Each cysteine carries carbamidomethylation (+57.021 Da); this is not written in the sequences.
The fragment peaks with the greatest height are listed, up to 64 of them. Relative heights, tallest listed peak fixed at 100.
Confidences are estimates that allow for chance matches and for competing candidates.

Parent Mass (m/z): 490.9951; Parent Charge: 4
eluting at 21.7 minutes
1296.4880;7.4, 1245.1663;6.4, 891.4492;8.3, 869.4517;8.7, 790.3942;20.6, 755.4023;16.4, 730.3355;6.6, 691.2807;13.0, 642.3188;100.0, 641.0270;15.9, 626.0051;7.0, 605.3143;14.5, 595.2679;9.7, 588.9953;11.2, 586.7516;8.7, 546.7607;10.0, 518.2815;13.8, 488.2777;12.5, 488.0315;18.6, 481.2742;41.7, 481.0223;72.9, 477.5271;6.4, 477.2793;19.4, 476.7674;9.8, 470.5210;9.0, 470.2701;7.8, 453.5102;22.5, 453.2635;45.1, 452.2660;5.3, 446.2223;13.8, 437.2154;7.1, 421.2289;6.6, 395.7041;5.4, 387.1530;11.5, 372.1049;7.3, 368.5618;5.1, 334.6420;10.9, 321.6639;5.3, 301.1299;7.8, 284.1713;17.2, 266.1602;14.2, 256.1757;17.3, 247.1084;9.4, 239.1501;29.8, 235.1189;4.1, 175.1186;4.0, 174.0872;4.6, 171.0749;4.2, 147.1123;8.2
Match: VRPSSDLNNSTGQSPHHK
Confidence in the match: 99%
Calculated monoisotopic mass: 1959.9511 Da
Cleavages seen: 11 of 17
Protein match: MAP/microtubule affinity-regulating kinase 3 (MARK3, P27448)
Observed mass: 1959.951 Da
Order taken from the database: V1-R2, P3-D6, N9-S10, G12-Q13
Interpreted peaks:
147.1123: y1
284.1713: y2
421.2289: y3
518.2815: y4
605.3143: y5
790.3942: y7
395.7041: y7^2+
891.4492: y8
446.2223: y8^2+
546.7607: y10^2+
256.1757: b2
642.3188: b6
321.6639: b6^2+
755.4023: b7
869.4517: b8
266.1602: y2-H2O
437.2154: y8-H2O^2+
595.2679: y11-NH3^2+
239.1501: b2-NH3
235.1189: internal PH
387.1530: internal PSSD

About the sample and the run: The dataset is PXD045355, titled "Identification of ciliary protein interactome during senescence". Organism: Homo sapiens. The protease used was trypsin. Spectra from Q Exactive.